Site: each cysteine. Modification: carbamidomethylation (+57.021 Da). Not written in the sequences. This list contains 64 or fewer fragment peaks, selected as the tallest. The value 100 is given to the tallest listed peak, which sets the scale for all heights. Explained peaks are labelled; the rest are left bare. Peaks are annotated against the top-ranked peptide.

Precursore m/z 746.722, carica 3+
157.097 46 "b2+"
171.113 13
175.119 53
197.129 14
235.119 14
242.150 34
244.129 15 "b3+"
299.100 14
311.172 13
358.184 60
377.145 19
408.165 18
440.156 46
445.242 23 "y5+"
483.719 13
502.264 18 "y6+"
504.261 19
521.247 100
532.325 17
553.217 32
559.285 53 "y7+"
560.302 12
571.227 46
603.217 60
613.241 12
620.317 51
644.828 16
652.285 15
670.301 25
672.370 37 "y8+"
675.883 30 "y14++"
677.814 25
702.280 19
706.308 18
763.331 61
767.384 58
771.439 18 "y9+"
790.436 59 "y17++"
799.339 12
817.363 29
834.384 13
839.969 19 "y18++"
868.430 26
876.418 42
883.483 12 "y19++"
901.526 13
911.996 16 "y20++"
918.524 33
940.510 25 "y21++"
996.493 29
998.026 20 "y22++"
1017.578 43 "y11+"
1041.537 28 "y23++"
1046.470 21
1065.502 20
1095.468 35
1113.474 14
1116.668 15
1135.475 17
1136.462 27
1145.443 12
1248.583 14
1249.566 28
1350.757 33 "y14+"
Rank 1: GVSN(+0.98)GGSVGATPHVVFVLGGPGSGK
Assignment confidence: near certain
Not ruled out: none in contention
Chemical formula: C98H156N28O32; Intensity explained: 28%; Bonds covered: 14 of 24; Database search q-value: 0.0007; Source protein: UMP-CMP kinase (Esi_0064_0085, D8LRC1); Location: 43-67

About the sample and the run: Species sampled: Ectocarpus siliculosus. The sample: strain: Ec32; material: histones from isolated nuclei; extract: acid-extracted histones, SDS-PAGE gel band, protease digest. The proteins were cleaved with trypsin. The measurements used Q Exactive HF-X as the mass spectrometer and HCD for fragmentation.